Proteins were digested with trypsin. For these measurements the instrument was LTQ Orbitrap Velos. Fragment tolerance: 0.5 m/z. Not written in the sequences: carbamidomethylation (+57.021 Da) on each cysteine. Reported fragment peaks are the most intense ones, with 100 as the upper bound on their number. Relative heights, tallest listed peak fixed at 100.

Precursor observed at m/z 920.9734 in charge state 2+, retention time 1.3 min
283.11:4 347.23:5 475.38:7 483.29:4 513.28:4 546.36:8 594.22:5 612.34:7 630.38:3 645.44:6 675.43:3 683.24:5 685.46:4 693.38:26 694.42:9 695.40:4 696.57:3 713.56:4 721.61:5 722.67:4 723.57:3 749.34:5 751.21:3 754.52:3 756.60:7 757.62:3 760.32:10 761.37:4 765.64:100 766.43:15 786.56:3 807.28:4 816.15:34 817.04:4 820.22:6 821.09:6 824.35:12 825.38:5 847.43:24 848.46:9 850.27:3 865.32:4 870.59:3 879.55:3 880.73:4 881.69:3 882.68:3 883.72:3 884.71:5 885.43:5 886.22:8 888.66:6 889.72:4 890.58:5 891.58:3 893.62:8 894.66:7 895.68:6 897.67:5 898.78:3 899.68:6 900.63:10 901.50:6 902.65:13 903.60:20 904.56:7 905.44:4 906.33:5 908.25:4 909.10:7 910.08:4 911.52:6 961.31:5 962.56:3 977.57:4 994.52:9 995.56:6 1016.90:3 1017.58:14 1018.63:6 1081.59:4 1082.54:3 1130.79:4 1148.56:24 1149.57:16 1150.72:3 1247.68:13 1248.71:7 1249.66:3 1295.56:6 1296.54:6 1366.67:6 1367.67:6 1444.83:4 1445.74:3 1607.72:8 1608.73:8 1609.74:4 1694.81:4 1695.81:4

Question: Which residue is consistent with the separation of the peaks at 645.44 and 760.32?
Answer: A difference of 114.88 is observed; it matches aspartate (D), residue mass 115.03.

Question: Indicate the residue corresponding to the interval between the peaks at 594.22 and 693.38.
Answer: Subtraction gives 99.16, which matches the residue mass of valine (V) (99.07).

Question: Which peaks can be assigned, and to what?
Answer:
347.23,y3
475.38,y4
546.36,y5
645.44,y6
760.32,y7
847.43,y8
1017.58,y10
1148.56,y11
1247.68,y12
765.64,y15^2
816.15,y16^2
594.22,b6
693.38,b7
824.35,b8
994.52,b10
1081.59,b11
1295.56,b13
1366.67,b14
1607.72,b16
1694.81,b17
675.43,b7-18
807.28,b8-17
977.57,b10-17
694.42,b7 isotope
761.37,y7 isotope
825.38,b8 isotope
848.46,y8 isotope
995.56,b10 isotope
1018.63,y10 isotope
1082.54,b11 isotope
1149.57,y11 isotope
1248.71,y12 isotope
1608.73,b16 isotope
1695.81,b17 isotope

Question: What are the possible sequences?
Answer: (pyro)-QVTPGQVMVASDVAQLSK - 99%

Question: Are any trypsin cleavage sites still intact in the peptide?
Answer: No missed sites.

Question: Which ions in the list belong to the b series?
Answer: b6, b7, b8, b10, b11, b13, b14, b16 and b17.